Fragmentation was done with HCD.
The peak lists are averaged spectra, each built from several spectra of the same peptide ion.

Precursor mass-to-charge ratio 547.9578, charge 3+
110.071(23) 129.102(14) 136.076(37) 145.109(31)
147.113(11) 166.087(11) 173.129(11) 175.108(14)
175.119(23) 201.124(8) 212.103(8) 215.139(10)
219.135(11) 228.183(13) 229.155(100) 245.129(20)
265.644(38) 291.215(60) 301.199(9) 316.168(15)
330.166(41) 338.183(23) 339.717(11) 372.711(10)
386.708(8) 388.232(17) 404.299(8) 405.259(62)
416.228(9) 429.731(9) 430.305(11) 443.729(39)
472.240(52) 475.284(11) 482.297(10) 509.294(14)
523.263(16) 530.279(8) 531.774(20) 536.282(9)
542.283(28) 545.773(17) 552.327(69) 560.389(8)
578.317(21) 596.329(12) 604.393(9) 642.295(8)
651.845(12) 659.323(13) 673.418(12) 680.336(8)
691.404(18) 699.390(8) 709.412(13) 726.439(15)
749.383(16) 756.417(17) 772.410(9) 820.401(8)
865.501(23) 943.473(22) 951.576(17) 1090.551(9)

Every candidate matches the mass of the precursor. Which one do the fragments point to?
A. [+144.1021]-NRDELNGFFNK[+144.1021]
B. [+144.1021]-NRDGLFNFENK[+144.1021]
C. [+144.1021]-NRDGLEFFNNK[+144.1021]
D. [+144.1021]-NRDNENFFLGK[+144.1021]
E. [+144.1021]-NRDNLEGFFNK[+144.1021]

The answer is A, [+144.1021]-NRDELNGFFNK[+144.1021]. How many b and y ions match? 16 for A, 4 for B, 4 for C, 3 for D and 12 for E.

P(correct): 0.99
Assigned peaks: 145.109 = whole tag; 265.644 = b3++; 291.215 = y1; 330.166 = b4++; 386.708 = b5++; 388.232 = y2-NH3; 405.259 = y2; 443.729 = b6++; 472.240 = b7++; 530.279 = b3; 542.283 = prec-NH3+++; 545.773 = b8++; 552.327 = y3; 642.295 = b4-NH3; 659.323 = b4; 699.390 = y4; 756.417 = y5; 772.410 = b5; 943.473 = b7; 1090.551 = b8